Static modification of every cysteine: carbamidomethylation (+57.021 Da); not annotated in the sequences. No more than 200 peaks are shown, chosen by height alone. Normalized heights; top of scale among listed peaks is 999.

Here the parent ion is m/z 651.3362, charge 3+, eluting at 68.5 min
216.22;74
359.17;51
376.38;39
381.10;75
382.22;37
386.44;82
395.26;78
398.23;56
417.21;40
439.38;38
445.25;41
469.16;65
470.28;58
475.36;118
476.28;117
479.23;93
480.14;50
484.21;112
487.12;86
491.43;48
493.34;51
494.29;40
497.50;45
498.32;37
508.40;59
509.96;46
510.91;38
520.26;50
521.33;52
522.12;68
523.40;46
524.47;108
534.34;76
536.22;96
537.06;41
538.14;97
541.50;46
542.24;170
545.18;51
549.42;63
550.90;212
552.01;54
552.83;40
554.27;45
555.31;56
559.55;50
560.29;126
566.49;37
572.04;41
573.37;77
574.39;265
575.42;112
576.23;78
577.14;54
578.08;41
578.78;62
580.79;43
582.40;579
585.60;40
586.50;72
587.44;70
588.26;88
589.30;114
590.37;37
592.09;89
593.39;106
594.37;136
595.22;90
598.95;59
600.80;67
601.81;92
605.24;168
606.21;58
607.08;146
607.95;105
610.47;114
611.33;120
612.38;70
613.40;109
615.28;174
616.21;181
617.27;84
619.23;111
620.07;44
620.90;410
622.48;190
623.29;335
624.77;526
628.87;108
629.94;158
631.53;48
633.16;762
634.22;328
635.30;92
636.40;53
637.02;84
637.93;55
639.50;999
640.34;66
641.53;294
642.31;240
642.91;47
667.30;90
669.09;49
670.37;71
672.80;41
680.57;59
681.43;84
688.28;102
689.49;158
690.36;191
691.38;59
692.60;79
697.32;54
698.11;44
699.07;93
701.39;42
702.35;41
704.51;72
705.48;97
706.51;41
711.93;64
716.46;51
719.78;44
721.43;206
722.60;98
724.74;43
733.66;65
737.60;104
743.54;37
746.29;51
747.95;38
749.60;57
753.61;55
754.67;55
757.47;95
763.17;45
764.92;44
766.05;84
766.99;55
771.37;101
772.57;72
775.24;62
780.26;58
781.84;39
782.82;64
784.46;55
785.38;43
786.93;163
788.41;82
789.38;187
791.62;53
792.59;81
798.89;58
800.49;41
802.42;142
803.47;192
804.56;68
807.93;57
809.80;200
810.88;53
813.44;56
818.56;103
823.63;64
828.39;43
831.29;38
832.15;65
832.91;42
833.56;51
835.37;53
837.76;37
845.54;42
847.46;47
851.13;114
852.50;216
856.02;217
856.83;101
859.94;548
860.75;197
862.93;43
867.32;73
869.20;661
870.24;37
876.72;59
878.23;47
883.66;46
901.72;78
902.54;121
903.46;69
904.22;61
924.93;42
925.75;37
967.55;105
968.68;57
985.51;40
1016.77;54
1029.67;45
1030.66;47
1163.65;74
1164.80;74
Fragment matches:
- 216.22: b2
- 484.21: y9++ or b9-H2O++
- 550.90: b10++
- 574.39: y6
- 575.42: y6 13C
- 582.40: y11++
- 616.21: b11++
- 633.16: y12++
- 688.28: b6
- 721.43: y7
- 722.60: y7 13C
- 771.37: b7-H2O
- 789.38: b7
- 818.56: y15++
- 852.50: y8
- 869.20: y16++
- 967.55: y9
- 968.68: y9 13C
- 985.51: b9
- 1163.65: y11
Leading candidate: SKTSFHTPVDMFSVVAAK (0.99)
PTMs: none
Calculated mass: 1950.9873 Da
Mass error: -0.3 ppm
Cleavages seen: 8 of 17
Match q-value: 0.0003
From protein: Nebulin (Neb, A0A571BF58)
Residues whose order the peaks leave open: S1-K2, S4-H6, P8-V9, S13-K18

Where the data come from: Origin (species): Mus musculus. The digesting enzyme was trypsin. Acquisition details: instrument LTQ Orbitrap Elite, fragmentation CID. Fragments were measured at unit resolution, so match them within 0.5 m/z.